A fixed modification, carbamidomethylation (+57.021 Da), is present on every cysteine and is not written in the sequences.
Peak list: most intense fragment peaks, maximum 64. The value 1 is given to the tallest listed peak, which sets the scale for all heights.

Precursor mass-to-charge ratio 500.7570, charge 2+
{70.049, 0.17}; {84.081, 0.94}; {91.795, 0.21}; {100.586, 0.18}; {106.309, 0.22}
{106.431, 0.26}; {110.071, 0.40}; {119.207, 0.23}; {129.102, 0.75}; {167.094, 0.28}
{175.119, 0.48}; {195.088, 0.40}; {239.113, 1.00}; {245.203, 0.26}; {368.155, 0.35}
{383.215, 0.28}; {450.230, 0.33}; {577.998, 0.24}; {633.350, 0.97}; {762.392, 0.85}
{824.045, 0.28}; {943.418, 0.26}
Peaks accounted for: 175.119: y1 +R; 383.215: y3 +AH; 633.350: y5 +HL; 762.392: y6 +E; 450.230: y7^2 +H; 239.113: b2 +TH; 368.155: b3 +E; 110.071: immonium H
Top hit: THEHLAHR (confident)
PTMs: none
Calculated monoisotopic mass: 999.4999 Da
Intensity explained: 50%
Bond coverage: 5 of 7
Measured neutral mass: 999.499 Da
Order taken from the database: H4-L5, A6-H7

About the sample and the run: The study's record names Anaerostipes caccae and Pseudoramibacter alactolyticus. Sample details: material: cells; time: mid-exponential phase. Protein cleavage by trypsin. Fragment spectra were generated by HCD and measured on Q Exactive.